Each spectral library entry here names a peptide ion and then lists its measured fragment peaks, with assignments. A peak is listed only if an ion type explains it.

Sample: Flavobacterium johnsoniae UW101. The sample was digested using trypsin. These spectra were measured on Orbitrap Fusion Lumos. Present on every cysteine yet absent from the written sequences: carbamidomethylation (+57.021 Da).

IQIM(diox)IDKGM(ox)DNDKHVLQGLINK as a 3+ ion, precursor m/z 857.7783
209.139|8 internal HV-CO
214.154|15 a2
225.122|27 b2-NH3
228.133|5 internal IN
237.134|8 internal HV
242.149|100 b2
244.128|31 y2-NH3
249.126|17 internal IM(diox)-CO
261.154|60 y2
277.120|46 internal IM(diox)
284.195|4 internal GLI
299.170|16 internal LQG
355.232|12 b3
357.211|7 y3-NH3
374.238|22 y3
390.204|7 internal IM(diox)I
392.147|10 internal M(diox)ID
398.238|4 internal VLQG
405.178|8 internal QIM(diox)
412.253|9 internal LQGL
487.322|4 y4
505.230|9 internal IM(diox)ID
511.311|11 y9++
518.261|13 b4
544.343|20 y5
655.374|8 y6-NH3
672.400|10 y6
785.483|32 y7
881.478|4 y16-CH4SO++
881.978|5 y16-CH4SO++ isotope
884.550|18 y8
913.475|4 y16++
1004.588|5 y9-NH3
1021.607|18 y9
1149.699|6 y10
1358.611|5 b12-CH4SO
Confidence in the match: 0.90